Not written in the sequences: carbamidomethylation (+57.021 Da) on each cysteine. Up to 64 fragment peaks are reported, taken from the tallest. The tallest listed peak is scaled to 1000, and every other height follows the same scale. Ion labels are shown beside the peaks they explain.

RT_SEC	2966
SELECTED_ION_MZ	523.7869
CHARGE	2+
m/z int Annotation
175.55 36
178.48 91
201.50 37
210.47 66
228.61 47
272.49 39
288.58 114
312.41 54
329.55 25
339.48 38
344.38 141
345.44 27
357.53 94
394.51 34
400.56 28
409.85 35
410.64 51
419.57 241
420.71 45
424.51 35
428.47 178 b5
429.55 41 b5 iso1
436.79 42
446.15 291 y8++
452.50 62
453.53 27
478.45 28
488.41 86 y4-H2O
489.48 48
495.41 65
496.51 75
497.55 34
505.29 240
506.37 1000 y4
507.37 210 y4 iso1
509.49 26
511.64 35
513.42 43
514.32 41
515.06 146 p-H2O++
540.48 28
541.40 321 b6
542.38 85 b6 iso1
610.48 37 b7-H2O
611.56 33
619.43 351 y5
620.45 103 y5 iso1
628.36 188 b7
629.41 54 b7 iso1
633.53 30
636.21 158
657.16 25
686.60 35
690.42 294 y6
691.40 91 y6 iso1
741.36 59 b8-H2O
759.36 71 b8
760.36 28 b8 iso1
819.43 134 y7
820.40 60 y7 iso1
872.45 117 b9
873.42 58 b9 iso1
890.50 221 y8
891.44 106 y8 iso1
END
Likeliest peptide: GVAEALSMLR
Confidence: 99%
Modified residues: none | Precursor error: +0.2 ppm | Bond coverage: 8 of 9 | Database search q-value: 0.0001 | Neutral mass: 1045.559 Da | Order not shown by the fragments: G1-V2

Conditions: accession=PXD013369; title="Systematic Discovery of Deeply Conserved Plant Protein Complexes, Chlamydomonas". Sample: Chlamydomonas reinhardtii. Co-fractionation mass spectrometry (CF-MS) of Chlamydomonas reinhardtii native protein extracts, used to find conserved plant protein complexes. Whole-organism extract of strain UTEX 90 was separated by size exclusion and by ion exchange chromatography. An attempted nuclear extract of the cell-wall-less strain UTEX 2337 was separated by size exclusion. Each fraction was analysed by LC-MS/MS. Experimental condition: run type: fraction series; material: whole cells; fraction: 50. Peptides were produced with trypsin as the protease. Ion dissociation was performed by CID. Fragment masses are of low resolution, good to about 0.5 m/z.